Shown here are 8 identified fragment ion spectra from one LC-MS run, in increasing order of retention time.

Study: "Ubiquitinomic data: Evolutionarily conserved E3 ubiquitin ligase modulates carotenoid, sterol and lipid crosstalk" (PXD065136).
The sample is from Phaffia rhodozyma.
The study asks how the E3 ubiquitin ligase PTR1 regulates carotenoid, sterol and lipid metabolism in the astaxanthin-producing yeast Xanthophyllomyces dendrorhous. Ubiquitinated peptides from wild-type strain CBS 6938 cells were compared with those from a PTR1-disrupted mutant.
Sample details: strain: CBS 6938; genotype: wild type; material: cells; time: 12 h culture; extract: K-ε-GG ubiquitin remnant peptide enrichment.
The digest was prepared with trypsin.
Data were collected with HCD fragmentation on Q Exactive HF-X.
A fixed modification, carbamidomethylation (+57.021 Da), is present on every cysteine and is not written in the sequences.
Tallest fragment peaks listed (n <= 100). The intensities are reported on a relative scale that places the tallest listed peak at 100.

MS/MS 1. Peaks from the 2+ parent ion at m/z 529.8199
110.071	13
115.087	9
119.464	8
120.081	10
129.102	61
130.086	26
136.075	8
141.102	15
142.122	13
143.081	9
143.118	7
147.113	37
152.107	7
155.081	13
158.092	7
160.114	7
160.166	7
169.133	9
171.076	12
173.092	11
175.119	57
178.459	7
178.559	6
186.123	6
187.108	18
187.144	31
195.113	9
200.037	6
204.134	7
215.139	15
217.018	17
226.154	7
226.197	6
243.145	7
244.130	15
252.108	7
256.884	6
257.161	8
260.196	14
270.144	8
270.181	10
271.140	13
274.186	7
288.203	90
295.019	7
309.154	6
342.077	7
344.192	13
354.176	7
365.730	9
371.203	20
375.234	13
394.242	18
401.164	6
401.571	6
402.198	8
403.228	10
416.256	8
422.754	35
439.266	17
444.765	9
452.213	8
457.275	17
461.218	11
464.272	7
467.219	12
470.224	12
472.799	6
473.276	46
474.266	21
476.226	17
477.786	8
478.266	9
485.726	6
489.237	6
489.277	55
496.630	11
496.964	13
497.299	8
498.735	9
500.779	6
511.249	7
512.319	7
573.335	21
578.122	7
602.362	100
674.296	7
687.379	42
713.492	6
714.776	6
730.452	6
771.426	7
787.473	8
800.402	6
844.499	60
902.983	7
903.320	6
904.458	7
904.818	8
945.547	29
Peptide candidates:
1. LTK[GG]INTVR: near certain
Calculated mass: 1057.6244 Da
Annotation: 602.36: y5; 844.50: y6; 175.12: y1; 489.28: y4; 473.28: y7++; 422.75: y6++; 187.14: a2; 945.55: y7; 457.28: b3; 439.27: b3-H2O; 215.14: b2; 375.23: y3; 257.16: y2-NH3; 158.09: y1-NH3; 274.19: y2; 464.27: y7-H2O++

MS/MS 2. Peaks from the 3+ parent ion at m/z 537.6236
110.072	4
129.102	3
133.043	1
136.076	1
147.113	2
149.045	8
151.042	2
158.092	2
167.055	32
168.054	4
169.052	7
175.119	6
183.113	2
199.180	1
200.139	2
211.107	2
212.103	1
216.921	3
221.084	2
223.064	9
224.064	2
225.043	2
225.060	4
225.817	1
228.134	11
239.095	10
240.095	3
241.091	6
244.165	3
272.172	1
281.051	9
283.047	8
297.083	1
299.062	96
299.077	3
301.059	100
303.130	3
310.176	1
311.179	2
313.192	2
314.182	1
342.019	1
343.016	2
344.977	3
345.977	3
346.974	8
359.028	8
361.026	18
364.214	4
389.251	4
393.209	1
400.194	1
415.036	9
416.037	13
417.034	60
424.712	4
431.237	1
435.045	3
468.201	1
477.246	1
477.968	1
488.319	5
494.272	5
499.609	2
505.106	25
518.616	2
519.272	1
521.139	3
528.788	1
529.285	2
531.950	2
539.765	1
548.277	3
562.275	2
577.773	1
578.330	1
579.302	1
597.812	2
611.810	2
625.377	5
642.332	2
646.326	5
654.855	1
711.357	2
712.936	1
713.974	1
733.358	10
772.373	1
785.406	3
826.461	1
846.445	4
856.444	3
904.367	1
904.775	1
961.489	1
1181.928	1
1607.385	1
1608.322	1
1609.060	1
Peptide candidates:
1. RNEK[GG]IACHVTIR: very likely
Calculated mass: 1609.8471 Da
Annotation: 175.12: y1; 488.32: y4; 625.38: y5; 389.25: y3; 110.07: immonium H; 785.41: y6; 856.44: y7; 313.19: y5++; 642.33: b4; 611.81: b9++; 562.28: b8++; 158.09: y1-NH3; 531.95: prec-NH3+++; 400.19: b3; 393.21: y6++; 133.04: immonium C(cam)

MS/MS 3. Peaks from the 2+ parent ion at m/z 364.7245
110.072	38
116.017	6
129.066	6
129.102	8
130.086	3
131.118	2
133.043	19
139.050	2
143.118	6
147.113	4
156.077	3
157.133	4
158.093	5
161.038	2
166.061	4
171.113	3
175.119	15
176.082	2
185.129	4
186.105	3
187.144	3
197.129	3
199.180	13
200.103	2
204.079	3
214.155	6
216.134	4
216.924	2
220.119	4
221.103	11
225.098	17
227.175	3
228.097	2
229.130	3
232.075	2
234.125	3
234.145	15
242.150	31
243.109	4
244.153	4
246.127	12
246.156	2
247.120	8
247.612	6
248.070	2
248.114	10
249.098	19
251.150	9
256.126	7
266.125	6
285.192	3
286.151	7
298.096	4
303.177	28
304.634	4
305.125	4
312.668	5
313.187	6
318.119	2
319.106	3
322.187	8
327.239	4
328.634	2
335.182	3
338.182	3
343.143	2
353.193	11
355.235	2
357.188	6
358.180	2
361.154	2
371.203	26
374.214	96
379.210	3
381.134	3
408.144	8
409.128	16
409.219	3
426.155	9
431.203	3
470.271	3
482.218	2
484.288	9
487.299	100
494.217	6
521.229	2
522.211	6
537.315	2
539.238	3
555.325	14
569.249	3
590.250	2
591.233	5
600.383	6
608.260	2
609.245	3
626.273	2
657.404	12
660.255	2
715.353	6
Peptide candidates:
1. AGIIAGAR: near certain
Calculated mass: 727.4341 Da
Annotation: 487.30: y5; 374.21: y4; 242.15: b3; 303.18: y3; 175.12: y1; 199.18: int. II-CO; 657.40: y7; 286.15: y3-NH3; 143.12: int. GI-CO; 357.19: y4-NH3; 214.16: a3; 313.19: int. IAGA; 600.38: y6; 129.07: b2; 158.09: y1-NH3; 244.15: y5++; 185.13: int. IA; 157.13: int. IA-CO; 327.24: a4; 227.18: int. II; 470.27: y5-NH3; 171.11: int. GI; 229.13: y2-NH3; 200.10: int. AGA; 355.24: b4; 246.16: y2

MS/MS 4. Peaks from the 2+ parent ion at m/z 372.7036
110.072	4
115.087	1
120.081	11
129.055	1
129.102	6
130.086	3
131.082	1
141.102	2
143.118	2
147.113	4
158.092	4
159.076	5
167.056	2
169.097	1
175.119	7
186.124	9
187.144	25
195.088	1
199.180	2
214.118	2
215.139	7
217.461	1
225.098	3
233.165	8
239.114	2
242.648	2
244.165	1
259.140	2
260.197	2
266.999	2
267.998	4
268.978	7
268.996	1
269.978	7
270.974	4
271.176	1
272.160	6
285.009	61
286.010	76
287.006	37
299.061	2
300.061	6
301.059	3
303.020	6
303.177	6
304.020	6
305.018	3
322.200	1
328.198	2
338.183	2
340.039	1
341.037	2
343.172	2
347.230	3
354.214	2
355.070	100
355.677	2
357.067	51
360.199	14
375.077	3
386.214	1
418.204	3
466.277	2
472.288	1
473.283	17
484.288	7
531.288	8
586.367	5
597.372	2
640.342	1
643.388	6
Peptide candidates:
1. NVLDGAR: very likely
Calculated mass: 743.3926 Da
Annotation: 186.12: a2; 531.29: y5; 175.12: y1; 303.18: y3; 158.09: y1-NH3; 418.20: y4; 214.12: b2

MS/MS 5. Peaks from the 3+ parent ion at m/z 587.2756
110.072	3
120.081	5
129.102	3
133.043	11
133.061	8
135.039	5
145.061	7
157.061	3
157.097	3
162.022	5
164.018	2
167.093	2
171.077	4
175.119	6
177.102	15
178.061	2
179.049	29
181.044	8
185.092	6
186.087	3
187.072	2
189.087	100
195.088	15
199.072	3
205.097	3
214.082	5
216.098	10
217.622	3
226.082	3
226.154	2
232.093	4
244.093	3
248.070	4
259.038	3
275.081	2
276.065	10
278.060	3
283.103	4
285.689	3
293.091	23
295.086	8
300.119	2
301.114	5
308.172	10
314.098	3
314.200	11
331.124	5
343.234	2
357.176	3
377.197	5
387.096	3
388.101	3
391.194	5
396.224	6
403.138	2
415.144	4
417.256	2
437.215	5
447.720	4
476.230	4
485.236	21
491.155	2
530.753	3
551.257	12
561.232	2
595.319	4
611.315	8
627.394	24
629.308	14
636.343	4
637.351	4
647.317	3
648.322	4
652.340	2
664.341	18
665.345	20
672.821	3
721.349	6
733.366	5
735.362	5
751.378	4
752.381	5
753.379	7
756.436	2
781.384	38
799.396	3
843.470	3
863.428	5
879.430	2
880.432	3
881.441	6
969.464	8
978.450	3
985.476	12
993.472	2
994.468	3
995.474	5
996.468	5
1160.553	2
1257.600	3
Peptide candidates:
1. SGSSPSPSDDSEPLK[GG]R: very likely
Calculated mass: 1758.8020 Da
Annotation: 627.39: y4; 629.31: y10++; 314.20: y4++; 145.06: b2; 721.35: y12++; 175.12: y1; 214.08: b3-H2O; 301.11: b4-H2O; 232.09: b3; 1257.60: y10; 843.47: y6; 672.82: y11++; 756.44: y5; 417.26: y2; 1160.55: y9

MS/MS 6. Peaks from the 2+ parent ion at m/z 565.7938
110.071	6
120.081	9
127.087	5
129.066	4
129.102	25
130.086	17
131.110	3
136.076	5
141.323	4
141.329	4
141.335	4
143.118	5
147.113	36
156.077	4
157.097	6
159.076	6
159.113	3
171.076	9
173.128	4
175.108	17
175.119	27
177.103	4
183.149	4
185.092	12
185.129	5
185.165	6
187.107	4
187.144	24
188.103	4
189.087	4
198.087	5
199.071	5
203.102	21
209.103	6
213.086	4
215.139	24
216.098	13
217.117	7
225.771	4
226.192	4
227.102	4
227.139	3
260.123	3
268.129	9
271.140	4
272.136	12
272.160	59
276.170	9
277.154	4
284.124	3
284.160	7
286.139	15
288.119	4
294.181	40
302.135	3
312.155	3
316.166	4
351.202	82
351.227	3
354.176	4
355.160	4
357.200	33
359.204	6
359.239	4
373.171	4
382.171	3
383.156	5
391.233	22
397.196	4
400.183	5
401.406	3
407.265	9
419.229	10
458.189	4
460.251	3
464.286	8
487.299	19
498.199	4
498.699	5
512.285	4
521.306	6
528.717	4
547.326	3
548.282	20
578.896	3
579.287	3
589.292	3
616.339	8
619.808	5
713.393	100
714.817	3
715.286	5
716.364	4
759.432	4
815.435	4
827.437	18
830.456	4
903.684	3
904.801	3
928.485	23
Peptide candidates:
1. TTTNPEGAALR: near certain
Calculated mass: 1129.5728 Da
Annotation: 713.39: y7; 357.20: y7++; 175.12: y1; 928.49: y9; 203.10: b2; 487.30: y5; 827.44: y8; 175.11: a2; 286.14: b3-H2O; 185.09: b2-H2O; 616.34: y6; 400.18: b4-H2O; 359.24: y3; 355.16: int. PEGA; 284.12: int. PEG

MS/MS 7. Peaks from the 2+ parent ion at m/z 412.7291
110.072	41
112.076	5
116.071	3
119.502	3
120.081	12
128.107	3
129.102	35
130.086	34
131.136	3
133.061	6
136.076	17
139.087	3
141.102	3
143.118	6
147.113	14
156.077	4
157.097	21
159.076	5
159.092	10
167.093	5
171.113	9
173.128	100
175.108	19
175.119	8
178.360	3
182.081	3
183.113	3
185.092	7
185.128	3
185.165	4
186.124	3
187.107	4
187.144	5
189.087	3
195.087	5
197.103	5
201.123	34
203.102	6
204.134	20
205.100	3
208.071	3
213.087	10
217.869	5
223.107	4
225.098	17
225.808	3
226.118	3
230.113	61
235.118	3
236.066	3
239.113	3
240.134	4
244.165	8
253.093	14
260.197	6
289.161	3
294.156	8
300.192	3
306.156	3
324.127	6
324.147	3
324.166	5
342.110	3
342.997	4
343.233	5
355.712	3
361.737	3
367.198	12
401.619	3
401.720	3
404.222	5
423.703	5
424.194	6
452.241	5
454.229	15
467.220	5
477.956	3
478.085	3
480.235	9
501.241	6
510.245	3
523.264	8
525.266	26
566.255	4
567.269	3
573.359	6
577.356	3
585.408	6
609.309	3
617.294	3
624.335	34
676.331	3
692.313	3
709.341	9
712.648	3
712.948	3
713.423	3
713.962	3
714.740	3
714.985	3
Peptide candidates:
1. SLVASYGK: near certain
Calculated mass: 823.4440 Da
Annotation: 173.13: a2; 129.10: y1-H2O; 130.09: y1-NH3; 201.12: b2; 624.34: y6; 525.27: y5; 204.13: y2; 136.08: immonium Y; 454.23: y4; 147.11: y1; 367.20: y3; 187.11: y2-NH3; 186.12: y2-H2O; 183.11: b2-H2O; 300.19: b3

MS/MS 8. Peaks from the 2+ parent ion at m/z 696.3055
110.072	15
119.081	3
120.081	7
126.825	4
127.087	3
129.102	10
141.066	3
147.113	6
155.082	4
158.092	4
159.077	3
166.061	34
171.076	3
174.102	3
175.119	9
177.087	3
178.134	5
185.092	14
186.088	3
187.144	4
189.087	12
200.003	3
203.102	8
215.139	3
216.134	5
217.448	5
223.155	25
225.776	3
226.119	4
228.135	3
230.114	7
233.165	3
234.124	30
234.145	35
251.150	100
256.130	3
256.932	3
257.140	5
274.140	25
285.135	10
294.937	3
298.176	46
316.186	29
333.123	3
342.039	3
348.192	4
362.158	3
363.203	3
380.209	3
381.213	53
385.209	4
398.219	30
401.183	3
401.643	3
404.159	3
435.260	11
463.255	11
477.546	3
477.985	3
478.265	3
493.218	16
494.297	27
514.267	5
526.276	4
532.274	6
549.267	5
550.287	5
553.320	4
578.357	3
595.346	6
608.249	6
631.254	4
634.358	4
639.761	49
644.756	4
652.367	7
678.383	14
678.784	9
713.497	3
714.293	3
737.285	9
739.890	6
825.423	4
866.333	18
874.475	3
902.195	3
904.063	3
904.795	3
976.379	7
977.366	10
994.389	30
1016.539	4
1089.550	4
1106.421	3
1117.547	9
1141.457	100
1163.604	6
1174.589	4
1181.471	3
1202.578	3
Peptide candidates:
1. LHFQEEDCASR: near certain
Calculated mass: 1390.5936 Da
Annotation: 251.15: b2; 1141.46: y9; 639.76: y10++; 994.39: y8; 398.22: b3; 223.16: a2; 866.33: y7; 493.22: y4; 110.07: immonium H; 977.37: y8-NH3; 285.14: int. HF; 175.12: y1; 737.29: y6; 120.08: immonium F; 976.38: y8-H2O; 608.25: y5; 257.14: int. HF-CO; 631.25: y10-NH3++; 158.09: y1-NH3; 526.28: b4; 141.07: int. AS-H2O; 380.21: b3-H2O; 159.08: int. AS